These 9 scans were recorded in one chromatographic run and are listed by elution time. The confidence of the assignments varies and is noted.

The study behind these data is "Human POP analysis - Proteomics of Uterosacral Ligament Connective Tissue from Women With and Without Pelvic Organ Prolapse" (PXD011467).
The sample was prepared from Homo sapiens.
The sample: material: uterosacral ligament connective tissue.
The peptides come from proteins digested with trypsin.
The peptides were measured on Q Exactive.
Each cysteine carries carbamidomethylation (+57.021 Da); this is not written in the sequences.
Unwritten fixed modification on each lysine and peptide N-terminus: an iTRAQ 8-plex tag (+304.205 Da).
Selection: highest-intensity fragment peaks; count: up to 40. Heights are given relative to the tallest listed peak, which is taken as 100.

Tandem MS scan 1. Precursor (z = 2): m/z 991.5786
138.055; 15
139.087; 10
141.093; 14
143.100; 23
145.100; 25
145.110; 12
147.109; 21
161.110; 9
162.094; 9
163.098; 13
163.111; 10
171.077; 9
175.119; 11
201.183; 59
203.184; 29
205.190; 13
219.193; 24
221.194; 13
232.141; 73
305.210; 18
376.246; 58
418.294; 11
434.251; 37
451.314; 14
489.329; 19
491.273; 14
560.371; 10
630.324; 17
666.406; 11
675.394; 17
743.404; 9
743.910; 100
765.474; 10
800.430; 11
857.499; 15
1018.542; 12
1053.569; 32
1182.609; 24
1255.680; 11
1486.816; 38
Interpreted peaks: y1 451.31, y4 666.41, y5 765.47, b1 376.25, b2 489.33, b3 560.37, b4 675.39, b8 1018.54, intact tag 305.21
Match: AIADTGANVVVTGGK as its M+1 isotope
Confidence: confident
Competing matches: none found
Chemical formula: C72[13C]14H149N23[15N]2O27
Calculated monoisotopic mass: 1980.1465 Da
Explained intensity: 19%

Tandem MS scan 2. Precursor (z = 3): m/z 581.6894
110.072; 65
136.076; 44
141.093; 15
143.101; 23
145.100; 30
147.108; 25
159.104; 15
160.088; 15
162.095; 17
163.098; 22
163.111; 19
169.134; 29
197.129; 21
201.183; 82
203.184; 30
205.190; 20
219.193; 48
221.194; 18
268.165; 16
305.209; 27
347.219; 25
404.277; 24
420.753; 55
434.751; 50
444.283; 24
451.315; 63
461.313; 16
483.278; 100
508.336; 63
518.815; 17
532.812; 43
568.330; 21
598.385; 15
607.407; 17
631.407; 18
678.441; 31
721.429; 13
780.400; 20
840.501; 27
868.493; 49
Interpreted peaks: y1 451.32, y2 508.34, y3 607.41, y4 678.44, b1 461.31, b3 721.43, b4 868.49, b4^2 434.75, b5^2 483.28, b6^2 532.81, b7^2 568.33, a4 840.50, internal PV-CO 169.13, internal PV 197.13, internal PVA 268.17, imm Y 136.08, intact tag 305.21
Match: RPYFPVAVGK as its M+1 isotope
Confidence: confident
Competing matches: none found
Chemical formula: C69[13C]14H132N20[15N]2O18
Calculated monoisotopic mass: 1741.0500 Da
Explained intensity: 49%

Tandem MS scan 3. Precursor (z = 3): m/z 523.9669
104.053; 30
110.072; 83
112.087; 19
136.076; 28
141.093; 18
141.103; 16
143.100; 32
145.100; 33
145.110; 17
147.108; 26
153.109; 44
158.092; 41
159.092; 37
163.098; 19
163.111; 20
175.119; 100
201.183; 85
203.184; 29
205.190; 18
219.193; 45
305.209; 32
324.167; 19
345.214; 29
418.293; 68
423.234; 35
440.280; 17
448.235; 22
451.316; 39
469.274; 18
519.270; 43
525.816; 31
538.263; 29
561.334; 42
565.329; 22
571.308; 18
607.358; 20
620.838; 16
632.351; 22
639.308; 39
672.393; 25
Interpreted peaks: y1 175.12, y4 448.24, y5 519.27, y6 632.35, b1 418.29, b3^2 345.21, b5^2 469.27, b6^2 525.82, b7^2 561.33, y1-NH3 158.09, b3-NH3 672.39, imm M 104.05, imm R-NH3 112.09
Match: LRDFTLAMAAR as its M+1 isotope
Confidence: confident
Competing matches: none found
Chemical formula: C62[13C]7H117N20[15N]O18S
Calculated monoisotopic mass: 1567.8811 Da
Explained intensity: 37%

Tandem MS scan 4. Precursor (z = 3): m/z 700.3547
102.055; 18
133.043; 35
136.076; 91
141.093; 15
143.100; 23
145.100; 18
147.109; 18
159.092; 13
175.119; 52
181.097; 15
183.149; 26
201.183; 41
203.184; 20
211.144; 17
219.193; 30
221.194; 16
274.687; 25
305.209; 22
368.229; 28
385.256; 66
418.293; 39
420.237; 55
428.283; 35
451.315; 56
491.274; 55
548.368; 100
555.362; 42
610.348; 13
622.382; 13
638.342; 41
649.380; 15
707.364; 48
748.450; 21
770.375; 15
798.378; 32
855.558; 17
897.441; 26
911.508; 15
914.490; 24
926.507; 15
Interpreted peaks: y1 175.12, y3 385.26, y5 555.36, y8 926.51, b1 420.24, b2 491.27, b3 638.34, b4 798.38, b5 897.44, y3-NH3 368.23, a3 610.35, a4 770.38, imm E 102.06, imm C(cam) 133.04
Match: DAFCVFEQNQ(deam)GLPLR
Confidence: tentative
Competing matches: DAFCVFEQ(deam)NQGLPLR [doubtful]; DAFCVFEQN(deam)QGLPLR [doubtful]

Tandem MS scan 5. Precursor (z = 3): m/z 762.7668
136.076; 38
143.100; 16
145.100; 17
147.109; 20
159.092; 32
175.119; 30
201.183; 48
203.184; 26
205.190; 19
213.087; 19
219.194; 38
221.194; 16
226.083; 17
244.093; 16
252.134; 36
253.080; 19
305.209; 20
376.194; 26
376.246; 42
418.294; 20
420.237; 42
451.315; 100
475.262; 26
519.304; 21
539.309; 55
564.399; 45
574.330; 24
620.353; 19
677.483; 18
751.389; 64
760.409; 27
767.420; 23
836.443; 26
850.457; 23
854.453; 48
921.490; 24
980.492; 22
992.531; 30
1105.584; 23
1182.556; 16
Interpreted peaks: y1 451.32, y2 564.40, y3 677.48, b1 420.24, b2 519.30, b3 620.35, b4 767.42, b5 854.45, b5-H2O 836.44, b8-H2O 1105.58, intact tag 305.21
Match: DVTFSPATIENELIK as its M+1 isotope
Confidence: confident
Competing matches: none found
Chemical formula: C89[13C]14H169N23[15N]2O32
Calculated monoisotopic mass: 2284.2776 Da
Explained intensity: 32%

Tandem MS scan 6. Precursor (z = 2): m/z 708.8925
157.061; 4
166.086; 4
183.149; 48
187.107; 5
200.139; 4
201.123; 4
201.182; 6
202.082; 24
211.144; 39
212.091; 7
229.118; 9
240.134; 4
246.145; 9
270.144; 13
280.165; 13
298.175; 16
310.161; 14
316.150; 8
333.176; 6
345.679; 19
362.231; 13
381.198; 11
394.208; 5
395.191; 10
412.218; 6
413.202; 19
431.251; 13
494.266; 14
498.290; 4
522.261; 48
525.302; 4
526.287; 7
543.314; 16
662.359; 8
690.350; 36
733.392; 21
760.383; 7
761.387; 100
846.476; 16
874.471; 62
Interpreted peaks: y2 246.15, y3 333.18, y5 543.31, b1 362.23, b2 522.26, b4 690.35, b5 761.39, b6 874.47, y2-NH3 229.12, y3-NH3 316.15, y5-H2O 525.30, y5-NH3 526.29, a2 494.27, a4 662.36, a5 733.39, a6 846.48, internal LP-CO 183.15, internal LS 201.12, internal SN 202.08, internal LP 211.14, internal PAA 240.13, internal PLS-H2O 280.17, internal PLS 298.18, internal PLSN 412.22
Match: GCPAALPLSNL
Confidence: confident
Competing matches: none found
Chemical formula: C55[13C]7H105N16[15N]O18S
Calculated monoisotopic mass: 1415.7749 Da
Error: -3.2 ppm
Explained intensity: 79%
Peptide ends: one end was not made by the enzyme

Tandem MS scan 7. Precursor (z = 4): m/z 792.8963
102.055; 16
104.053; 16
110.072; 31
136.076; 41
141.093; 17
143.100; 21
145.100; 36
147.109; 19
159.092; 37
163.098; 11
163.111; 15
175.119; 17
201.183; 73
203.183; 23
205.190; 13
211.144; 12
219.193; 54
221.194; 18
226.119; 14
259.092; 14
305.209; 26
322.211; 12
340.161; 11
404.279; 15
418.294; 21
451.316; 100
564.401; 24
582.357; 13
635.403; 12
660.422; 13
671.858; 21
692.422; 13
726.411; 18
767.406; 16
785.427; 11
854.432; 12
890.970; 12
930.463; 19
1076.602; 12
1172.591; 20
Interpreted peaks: y1 451.32, y2 582.36, y4 726.41, b1 418.29, b3 660.42, b6 1076.60, b8^2 671.86, b11^2 785.43, b13^2 890.97, imm E 102.06, imm M 104.05, imm H 110.07, imm W 159.09, intact tag 305.21
Match: IEIWVMHEIGGPNVESCGEGSMK as its M+1 isotope
Confidence: fairly confident
Competing matches: none found
Chemical formula: C123[13C]14H219N35[15N]2O42S3
Calculated monoisotopic mass: 3166.5711 Da
Explained intensity: 39%

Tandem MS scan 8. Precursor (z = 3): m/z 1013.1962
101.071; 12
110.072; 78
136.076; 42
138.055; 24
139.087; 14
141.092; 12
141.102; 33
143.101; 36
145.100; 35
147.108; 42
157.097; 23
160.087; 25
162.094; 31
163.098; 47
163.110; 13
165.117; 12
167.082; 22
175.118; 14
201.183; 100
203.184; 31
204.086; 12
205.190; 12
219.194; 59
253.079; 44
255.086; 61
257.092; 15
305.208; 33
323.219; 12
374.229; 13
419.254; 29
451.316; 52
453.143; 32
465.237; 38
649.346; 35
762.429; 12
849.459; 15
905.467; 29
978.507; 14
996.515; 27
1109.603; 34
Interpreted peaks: y1 451.32, b1 419.25, b3 649.35, b4 762.43, b5 849.46, b6 996.52, b7 1109.60, b6-H2O 978.51, imm Q 101.07
Match: NTEISFILGQEFDEVTADDRK as its M+2 isotope
Confidence: fairly confident
Competing matches: none found
Chemical formula: C119[13C]14H211N33[15N]2O45
Calculated monoisotopic mass: 3034.5709 Da
Explained intensity: 19%

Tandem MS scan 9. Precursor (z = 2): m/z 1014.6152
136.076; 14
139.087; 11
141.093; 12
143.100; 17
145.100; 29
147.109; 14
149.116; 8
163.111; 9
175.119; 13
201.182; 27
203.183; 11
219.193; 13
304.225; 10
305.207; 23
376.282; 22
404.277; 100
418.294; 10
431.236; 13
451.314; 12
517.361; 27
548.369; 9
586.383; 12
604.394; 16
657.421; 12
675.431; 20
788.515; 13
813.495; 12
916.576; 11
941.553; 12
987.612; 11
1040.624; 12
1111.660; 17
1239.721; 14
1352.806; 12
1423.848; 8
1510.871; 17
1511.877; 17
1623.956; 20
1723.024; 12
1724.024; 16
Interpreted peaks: y1 175.12, y4 431.24, y8 813.50, y9 941.55, y10 1040.62, y11 1111.66, y12 1239.72, y13 1352.81, y14 1423.85, y15 1510.87, y16 1623.96, b1 404.28, b2 517.36, b3 604.39, b4 675.43, b5 788.52, b6 916.58, b7 987.61, b3-H2O 586.38, b4-H2O 657.42, a1 376.28, y15 13C 1511.88
Match: VLSALQAVQGLLVAQGR as its M+1 isotope
Confidence: confident
Competing matches: none found
Chemical formula: C83[13C]7H159N26[15N]O25
Calculated monoisotopic mass: 2026.2206 Da
Explained intensity: 61%